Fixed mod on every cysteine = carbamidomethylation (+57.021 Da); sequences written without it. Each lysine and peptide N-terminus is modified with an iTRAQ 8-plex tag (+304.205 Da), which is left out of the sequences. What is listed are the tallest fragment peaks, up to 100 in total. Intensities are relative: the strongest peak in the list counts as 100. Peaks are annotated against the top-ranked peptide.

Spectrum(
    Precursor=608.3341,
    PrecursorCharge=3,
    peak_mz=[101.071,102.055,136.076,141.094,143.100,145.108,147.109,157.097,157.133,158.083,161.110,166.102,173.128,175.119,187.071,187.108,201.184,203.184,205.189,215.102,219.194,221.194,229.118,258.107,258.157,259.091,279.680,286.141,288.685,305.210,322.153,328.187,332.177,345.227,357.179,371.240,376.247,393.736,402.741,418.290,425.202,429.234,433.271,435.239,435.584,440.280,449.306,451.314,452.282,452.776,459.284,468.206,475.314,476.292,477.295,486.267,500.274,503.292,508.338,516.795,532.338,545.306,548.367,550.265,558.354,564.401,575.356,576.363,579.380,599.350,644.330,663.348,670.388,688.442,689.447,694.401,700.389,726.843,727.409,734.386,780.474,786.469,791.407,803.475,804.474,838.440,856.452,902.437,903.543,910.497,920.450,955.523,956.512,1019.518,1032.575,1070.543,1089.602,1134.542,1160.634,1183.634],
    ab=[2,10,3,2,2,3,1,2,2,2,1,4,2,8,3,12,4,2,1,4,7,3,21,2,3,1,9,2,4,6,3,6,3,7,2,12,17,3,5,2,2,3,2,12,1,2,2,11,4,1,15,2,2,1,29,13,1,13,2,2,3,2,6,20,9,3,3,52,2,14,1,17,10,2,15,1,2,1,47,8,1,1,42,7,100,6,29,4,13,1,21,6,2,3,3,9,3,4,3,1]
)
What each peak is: 804.474 (b5) | 576.363 (b3) | 727.409 (y7-CH4SO) | 791.407 (y7) | 477.295 (b2) | 856.452 (y8-CH4SO) | 920.450 (y8) | 229.118 (int(LD)) | 550.265 (y4) | 376.247 (b1) | 663.348 (y5) | 689.447 (b4) | 459.284 (b2-H2O) | 599.350 (y5-CH4SO) | 903.543 (b6) | 486.267 (y4-CH4SO) | 187.108 (int(DV-CO)) | 435.239 (y3) | 371.240 (y3-CH4SO) | 102.055 (imm E) | 670.388 (y6-CH4SO) | 558.354 (b3-H2O) | 1070.543 (y10-CH4SO) | 175.119 (y1) | 734.386 (y6) | 328.187 (int(VLD)) | 955.523 (y9-CH4SO) | 548.367 (a3) | 305.210 (whole tag) | 215.102 (int(DV)) | 1134.542 (y10) | 902.437 (y8-H2O) | 1089.602 (b8) | 429.234 (int(TVLD)) | 322.153 (y2) | 258.157 (y2-CH4SO) | 1032.575 (b7) | 1019.518 (y9) | 187.071 (int(EG)) | 1160.634 (b9) | 332.177 (y5 2+) | 286.141 (int(VEG)) | 449.306 (a2) | 258.107 (int(EGA)) | 786.469 (b5-H2O) | 1183.634 (y11-CH4SO)
Interpretation: ATVLDVEGALDLM[Oxidation]R - confident
Mods: oxidation on M13
Formula: C71[13C]7H135N20[15N]O26S
Precursor mass error: -0.5 ppm
Share of listed intensity explained: 80%
Bonds covered: 13 of 13
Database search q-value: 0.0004
Protein's organism: Phaeodactylum tricornutum
Residues the ladder does not order: none

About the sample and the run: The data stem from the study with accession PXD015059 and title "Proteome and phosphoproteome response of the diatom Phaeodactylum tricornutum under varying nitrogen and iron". Sample origin: Phaeodactylum tricornutum. Conditions of this sample: material: cells. Proteolytic enzyme: trypsin. Acquired on LTQ Orbitrap Velos.